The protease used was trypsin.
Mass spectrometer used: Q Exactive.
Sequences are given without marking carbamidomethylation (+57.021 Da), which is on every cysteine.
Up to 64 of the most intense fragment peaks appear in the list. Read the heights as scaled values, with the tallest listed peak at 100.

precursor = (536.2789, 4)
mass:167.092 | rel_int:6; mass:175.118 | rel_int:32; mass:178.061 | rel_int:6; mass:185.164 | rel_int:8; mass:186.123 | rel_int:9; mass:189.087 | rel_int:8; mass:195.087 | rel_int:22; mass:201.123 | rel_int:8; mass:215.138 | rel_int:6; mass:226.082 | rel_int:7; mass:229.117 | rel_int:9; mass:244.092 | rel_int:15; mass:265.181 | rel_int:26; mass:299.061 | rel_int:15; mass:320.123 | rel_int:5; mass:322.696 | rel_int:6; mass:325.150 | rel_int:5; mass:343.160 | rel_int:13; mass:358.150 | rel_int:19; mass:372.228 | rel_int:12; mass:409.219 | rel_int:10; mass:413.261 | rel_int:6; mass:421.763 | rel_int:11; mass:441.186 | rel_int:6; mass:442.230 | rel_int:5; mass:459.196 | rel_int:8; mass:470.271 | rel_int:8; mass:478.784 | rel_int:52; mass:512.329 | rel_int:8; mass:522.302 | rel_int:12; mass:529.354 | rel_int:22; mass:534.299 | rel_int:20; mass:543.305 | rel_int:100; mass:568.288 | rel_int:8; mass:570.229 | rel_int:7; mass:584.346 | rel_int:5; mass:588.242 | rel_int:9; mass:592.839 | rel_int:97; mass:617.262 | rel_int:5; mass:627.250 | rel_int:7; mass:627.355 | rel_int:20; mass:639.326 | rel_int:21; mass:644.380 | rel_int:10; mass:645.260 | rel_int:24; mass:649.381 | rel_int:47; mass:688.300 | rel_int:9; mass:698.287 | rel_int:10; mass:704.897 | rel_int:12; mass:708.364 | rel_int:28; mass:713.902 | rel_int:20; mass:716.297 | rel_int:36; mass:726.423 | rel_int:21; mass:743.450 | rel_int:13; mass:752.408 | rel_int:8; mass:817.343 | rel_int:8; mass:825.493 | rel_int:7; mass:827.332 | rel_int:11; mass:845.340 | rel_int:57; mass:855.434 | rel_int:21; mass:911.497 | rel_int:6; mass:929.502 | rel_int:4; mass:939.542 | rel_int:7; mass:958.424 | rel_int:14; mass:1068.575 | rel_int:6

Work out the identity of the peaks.
a2 (167.09), y1 (175.12), b2 (195.09), internal VE-CO (201.12), internal EN-H2O (226.08), internal VE (229.12), internal EN (244.09), y4(2+) (265.18), y5(2+) (322.70), internal VEN-H2O (325.15), internal VEN (343.16), b3 (358.15), y6(2+) (372.23), y3-NH3 (413.26), y7(2+) (421.76), b4-H2O (441.19), internal VENV (442.23), b4 (459.20), y8-NH3(2+) (470.27), y8(2+) (478.78), y4-NH3 (512.33), y4 (529.35), y9-H2O(2+) (534.30), y9(2+) (543.31), b5-H2O (570.23), b5 (588.24), y10(2+) (592.84), a6 (617.26), b6-H2O (627.25), y5-NH3 (627.36), y5 (644.38), b6 (645.26), y11(2+) (649.38), a7 (688.30), b7-H2O (698.29), y12-H2O(2+) (704.90), y12(2+) (713.90), b7 (716.30), y6-NH3 (726.42), y6 (743.45), a8 (817.34), y7-NH3 (825.49), b8-H2O (827.33), b8 (845.34), y8-NH3 (939.54), b9 (958.42), y9-NH3 (1068.58)

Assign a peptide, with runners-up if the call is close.
GHYTEGAELVENVVDVVRR, near certain

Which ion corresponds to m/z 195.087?
m/z 195.087 represents b2, namely the first 2 residues (GH), charge 1+.

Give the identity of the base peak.
m/z 543.305 is assigned as y9(2+), that is, the last 9 residues (ENVVDVVRR), charge 2+.

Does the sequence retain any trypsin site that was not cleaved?
1; cleavage was missed after R18.

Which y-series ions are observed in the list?
y1, y4, y5, y6, y7, y8, y9, y10, y11 and y12.